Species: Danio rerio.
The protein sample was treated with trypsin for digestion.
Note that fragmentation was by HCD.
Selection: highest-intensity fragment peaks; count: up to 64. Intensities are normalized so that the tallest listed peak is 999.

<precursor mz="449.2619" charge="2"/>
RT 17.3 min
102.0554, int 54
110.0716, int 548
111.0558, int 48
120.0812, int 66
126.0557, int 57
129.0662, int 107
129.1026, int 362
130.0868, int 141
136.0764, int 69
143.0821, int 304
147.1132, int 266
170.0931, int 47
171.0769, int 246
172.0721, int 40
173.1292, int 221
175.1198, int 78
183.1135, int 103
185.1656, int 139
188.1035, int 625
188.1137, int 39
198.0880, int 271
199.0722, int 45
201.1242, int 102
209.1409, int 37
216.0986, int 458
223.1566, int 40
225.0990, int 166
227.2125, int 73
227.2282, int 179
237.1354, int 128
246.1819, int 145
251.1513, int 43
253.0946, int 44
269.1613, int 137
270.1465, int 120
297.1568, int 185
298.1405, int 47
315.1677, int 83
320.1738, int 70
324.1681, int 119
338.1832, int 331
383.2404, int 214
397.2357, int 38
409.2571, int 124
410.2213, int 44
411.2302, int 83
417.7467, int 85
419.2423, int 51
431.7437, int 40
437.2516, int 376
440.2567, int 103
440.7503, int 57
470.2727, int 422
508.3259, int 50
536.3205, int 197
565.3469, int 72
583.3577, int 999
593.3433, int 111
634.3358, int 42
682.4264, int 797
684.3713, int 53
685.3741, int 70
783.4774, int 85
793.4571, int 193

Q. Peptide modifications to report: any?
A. No, nothing to report.

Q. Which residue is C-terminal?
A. Lysine, symbol K.

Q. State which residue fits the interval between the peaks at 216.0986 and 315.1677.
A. Between the peaks lies a gap of 99.0691, matching valine (V), for which the residue mass is 99.0684.

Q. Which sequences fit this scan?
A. NTVLSHVK (0.99)

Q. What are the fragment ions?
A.
147.1132: y(1)+
246.1819: y(2)+
383.2404: y(3)+
470.2727: y(4)+
583.3577: y(5)+
682.4264: y(6)+
783.4774: y(7)+
216.0986: b(2)+
315.1677: b(3)+
129.1026: y(1)-H2O+
130.0868: y(1)-NH3+
565.3469: y(5)-H2O+
198.0880: b(2)-H2O+
199.0722: b(2)-NH3+
297.1568: b(3)-H2O+
298.1405: b(3)-NH3+
634.3358: b(6)-H2O+
188.1035: a(2)+
440.2567: precursor-H2O++
440.7503: precursor-NH3++
173.1292: int. TV-CO
183.1135: int. TV-H2O
201.1242: int. TV
209.1409: int. HV-CO
225.0990: int. SH
237.1354: int. HV
320.1738: int. LSH-H2O
324.1681: int. SHV
338.1832: int. LSH
437.2516: int. VLSH
110.0716: imm. H